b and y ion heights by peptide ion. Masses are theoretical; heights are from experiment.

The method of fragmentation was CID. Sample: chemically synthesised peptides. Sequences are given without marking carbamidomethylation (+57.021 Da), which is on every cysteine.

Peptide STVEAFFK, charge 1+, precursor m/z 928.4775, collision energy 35
288.155 = 10 = b3
294.181 = 190 = y2
417.198 = 120 = b4
441.250 = 830 = y3
488.235 = 360 = b5
512.287 = 1000 = y4
635.304 = 400 = b6
641.329 = 530 = y5
740.398 = 290 = y6
782.372 = 200 = b7
841.445 = 40 = y7

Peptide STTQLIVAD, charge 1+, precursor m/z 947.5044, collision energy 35
418.193 = 20 = b4
530.318 = 30 = y5
531.277 = 100 = b5
644.361 = 480 = b6
658.377 = 30 = y6
743.430 = 1000 = b7
759.425 = 30 = y7
814.467 = 810 = b8

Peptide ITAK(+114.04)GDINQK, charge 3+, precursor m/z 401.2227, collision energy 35
147.113 = 10 = y1
215.139 = 60 = b2
251.653 = 20 = y4++
264.661 = 10 = b4++
337.677 = 410 = y6++
350.685 = 40 = b6++
389.214 = 1000 = y3
458.746 = 20 = y7++
464.248 = 140 = b8++
494.265 = 260 = y8++
502.298 = 30 = y4
528.314 = 10 = b4
544.788 = 160 = y9++
674.347 = 20 = y6

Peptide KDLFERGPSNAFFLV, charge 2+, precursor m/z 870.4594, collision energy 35
504.282 = 10 = b4
608.309 = 30 = b11++
633.324 = 30 = b5
681.844 = 220 = b12++
755.378 = 600 = b13++
789.425 = 70 = b6
806.412 = 10 = y14++
811.920 = 1000 = b14++
846.447 = 20 = b7
951.493 = 20 = y9
1030.532 = 20 = b9
1107.595 = 40 = y10
1144.575 = 40 = b10
1215.612 = 60 = b11
1236.637 = 20 = y11
1362.680 = 60 = b12
1383.706 = 10 = y12
1496.790 = 30 = y13
1509.749 = 10 = b13
1611.817 = 20 = y14

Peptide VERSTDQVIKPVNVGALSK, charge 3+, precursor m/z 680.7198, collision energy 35
229.118 = 30 = b2
234.145 = 40 = y2
344.703 = 10 = y7++
347.229 = 30 = y3
385.219 = 20 = b3
408.696 = 40 = b7++
418.266 = 20 = y4
442.764 = 100 = y9++
458.230 = 60 = b8++
472.251 = 10 = b4
475.287 = 40 = y5
506.811 = 140 = y10++
514.772 = 30 = b9++
563.353 = 60 = y11++
573.299 = 30 = b5
574.356 = 50 = y6
578.820 = 70 = b10++
612.887 = 270 = y12++
627.346 = 50 = b11++
688.326 = 310 = b6
733.902 = 30 = b13++
734.430 = 40 = y14++
783.436 = 30 = b14++
784.954 = 10 = y15++
787.467 = 60 = y8
811.947 = 60 = b15++
816.385 = 150 = b7
828.470 = 50 = y16++
847.465 = 120 = b16++
884.520 = 1000 = y9
904.007 = 60 = b17++
906.521 = 30 = y17++
915.453 = 350 = b8
947.523 = 40 = b18++
971.042 = 30 = y18++
1012.615 = 170 = y10
1028.537 = 610 = b9
1125.699 = 50 = y11
1156.632 = 80 = b10

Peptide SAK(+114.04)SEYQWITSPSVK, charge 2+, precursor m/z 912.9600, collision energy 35
333.213 = 50 = y3
366.219 = 20 = y7++
401.214 = 350 = b3
430.266 = 590 = y4
454.709 = 20 = b7++
459.258 = 100 = y8++
488.246 = 90 = b4
517.298 = 420 = y5
523.287 = 20 = y9++
604.291 = 70 = b9++
617.289 = 150 = b5
618.346 = 750 = y6
654.815 = 40 = b10++
669.340 = 70 = y11++
698.331 = 60 = b11++
712.856 = 90 = y12++
731.430 = 470 = y7
746.857 = 40 = b12++
780.352 = 260 = b6
790.373 = 110 = b13++
833.925 = 1000 = y13++
839.907 = 120 = b14++
869.444 = 160 = y14++
917.509 = 90 = y8
1045.568 = 350 = y9
1094.490 = 300 = b8
1207.574 = 520 = b9
1208.631 = 630 = y10
1308.622 = 360 = b10
1337.674 = 250 = y11
1395.654 = 520 = b11
1424.706 = 730 = y12
1492.707 = 20 = b12
1579.739 = 20 = b13
1678.807 = 30 = b14

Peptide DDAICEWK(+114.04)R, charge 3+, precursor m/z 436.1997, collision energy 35
175.119 = 40 = y1
209.132 = 10 = y2++
231.061 = 230 = b2
302.098 = 150 = b3
366.693 = 20 = y4++
415.182 = 100 = b4
417.257 = 160 = y2
446.708 = 540 = y5++
503.250 = 600 = y6++
538.769 = 1000 = y7++
575.213 = 20 = b5
596.282 = 110 = y8++
603.336 = 60 = y3
732.379 = 30 = y4
892.409 = 20 = y5

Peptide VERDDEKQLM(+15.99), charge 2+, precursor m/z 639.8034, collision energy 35
279.137 = 208 = y2
332.670 = 62 = y5++
372.662 = 83 = b6++
385.219 = 42 = b3
390.184 = 83 = y6++
407.196 = 83 = y3
436.709 = 62 = b7++
447.697 = 21 = y7++
500.246 = 354 = b4
525.748 = 479 = y8++
535.291 = 208 = y4
557.280 = 1000 = b9++
590.269 = 188 = y9++
615.273 = 688 = b5
664.333 = 208 = y5
744.316 = 458 = b6
779.360 = 188 = y6
872.411 = 604 = b7
894.387 = 104 = y7
1000.469 = 333 = b8
1113.553 = 146 = b9
1179.531 = 21 = y9

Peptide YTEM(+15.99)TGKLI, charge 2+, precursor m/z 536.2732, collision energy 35
215.655 = 20 = y4++
245.186 = 260 = y2
265.118 = 140 = b2
339.696 = 20 = y6++
373.281 = 60 = y3
394.161 = 60 = b3
404.218 = 120 = y7++
414.184 = 440 = b7++
430.302 = 140 = y4
454.742 = 80 = y8++
470.726 = 1000 = b8++
541.196 = 20 = b4
642.244 = 60 = b5
678.385 = 160 = y6
699.265 = 80 = b6
807.428 = 300 = y7
827.360 = 660 = b7
908.476 = 40 = y8
940.444 = 680 = b8

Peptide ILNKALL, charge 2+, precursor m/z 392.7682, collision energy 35
132.102 = 140 = y1
227.175 = 350 = b2
245.186 = 30 = y2
327.221 = 160 = b6++
336.226 = 20 = y6++
341.218 = 30 = b3
444.318 = 40 = y4
469.313 = 30 = b4
540.350 = 60 = b5
558.361 = 1000 = y5
653.434 = 500 = b6
671.445 = 150 = y6

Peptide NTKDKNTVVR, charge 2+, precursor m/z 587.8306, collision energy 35
175.119 = 120 = y1
216.098 = 50 = b2
274.187 = 80 = y2
344.193 = 40 = b3
351.182 = 10 = b6++
358.724 = 20 = y6++
373.256 = 60 = y3
416.238 = 60 = y7++
451.241 = 20 = b8++
459.220 = 280 = b4
474.303 = 180 = y4
480.285 = 640 = y8++
500.775 = 50 = b9++
530.809 = 470 = y9++
701.358 = 40 = b6
716.441 = 650 = y6
802.405 = 30 = b7
831.468 = 1000 = y7
901.474 = 40 = b8
959.563 = 230 = y8
1000.542 = 140 = b9

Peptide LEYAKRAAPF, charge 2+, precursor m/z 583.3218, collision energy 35
166.086 = 30 = y1
243.134 = 100 = b2
263.139 = 360 = y2
281.161 = 40 = y5++
334.176 = 20 = y3
380.727 = 40 = y7++
405.213 = 30 = y4
406.197 = 50 = b3
416.737 = 20 = b7++
452.256 = 50 = b8++
462.259 = 600 = y8++
477.234 = 80 = b4
500.782 = 1000 = b9++
526.780 = 220 = y9++
561.314 = 190 = y5
689.409 = 120 = y6
760.446 = 180 = y7
761.430 = 140 = b6
832.468 = 50 = b7
903.505 = 580 = b8
923.510 = 220 = y8
1000.557 = 110 = b9